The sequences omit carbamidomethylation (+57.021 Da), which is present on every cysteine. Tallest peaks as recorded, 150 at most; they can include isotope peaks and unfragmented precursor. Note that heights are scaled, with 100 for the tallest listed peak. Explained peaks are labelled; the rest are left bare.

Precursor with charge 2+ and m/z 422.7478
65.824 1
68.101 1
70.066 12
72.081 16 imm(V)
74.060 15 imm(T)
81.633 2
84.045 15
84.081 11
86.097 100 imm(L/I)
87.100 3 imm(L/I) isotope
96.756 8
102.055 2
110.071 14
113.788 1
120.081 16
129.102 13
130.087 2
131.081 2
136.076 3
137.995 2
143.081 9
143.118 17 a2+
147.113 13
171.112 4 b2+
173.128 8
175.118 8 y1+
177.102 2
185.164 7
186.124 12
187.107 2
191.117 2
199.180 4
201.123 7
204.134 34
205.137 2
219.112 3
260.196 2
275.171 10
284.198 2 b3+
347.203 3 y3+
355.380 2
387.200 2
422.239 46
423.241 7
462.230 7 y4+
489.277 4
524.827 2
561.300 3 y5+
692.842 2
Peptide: GILVDTAR
P(correct): 0.95
Molecular formula: C36H65N11O12 | Calculated monoisotopic mass: 843.4814 Da | Precursor error: -0.4 ppm | Backbone bonds with an ion: 5 of 7 | Protein match: Beta-hexosaminidase (TRIADDRAFT_36582, B3S8Y0) | Measured neutral mass: 843.481 Da | Residues the ladder does not order: G1-I2, T6-A7

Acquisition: Sample origin: Trichoplax sp. H2. Proteolysis was carried out with trypsin. Setup: Q Exactive, HCD.